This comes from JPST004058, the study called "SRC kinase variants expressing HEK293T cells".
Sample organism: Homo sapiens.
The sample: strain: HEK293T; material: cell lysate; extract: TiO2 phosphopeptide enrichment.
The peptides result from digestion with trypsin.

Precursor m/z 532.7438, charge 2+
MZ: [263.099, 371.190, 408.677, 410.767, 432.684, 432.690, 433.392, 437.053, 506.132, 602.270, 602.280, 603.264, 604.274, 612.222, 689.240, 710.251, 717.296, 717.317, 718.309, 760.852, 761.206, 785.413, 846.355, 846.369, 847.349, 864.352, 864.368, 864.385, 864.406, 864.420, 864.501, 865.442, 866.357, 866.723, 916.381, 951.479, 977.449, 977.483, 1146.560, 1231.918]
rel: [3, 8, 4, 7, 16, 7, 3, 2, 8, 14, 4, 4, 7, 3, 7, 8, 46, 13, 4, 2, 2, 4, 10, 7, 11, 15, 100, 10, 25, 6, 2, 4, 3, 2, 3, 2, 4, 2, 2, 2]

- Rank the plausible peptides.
  SIFDY(ph)ALR (confidence 98%)

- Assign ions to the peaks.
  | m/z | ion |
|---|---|
| 432.684 | y6^2 |
| 506.132 | FDY(ph) internal |
| 602.270 | y4 |
| 717.296 | y5 |
| 846.355 | y6-H2O |
| 864.368 | y6 |
| 977.449 | y7 |

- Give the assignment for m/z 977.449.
  m/z 977.449 represents y7, namely the last 7 residues (IFDYALR), charge 1+.

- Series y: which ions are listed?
  y4, y5, y6 and y7.

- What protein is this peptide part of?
  Phosphoinositide 3-kinase regulatory subunit 4 (PIK3R4, Q99570), residues 727 to 734.

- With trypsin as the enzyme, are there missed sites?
  Missed cleavages: none.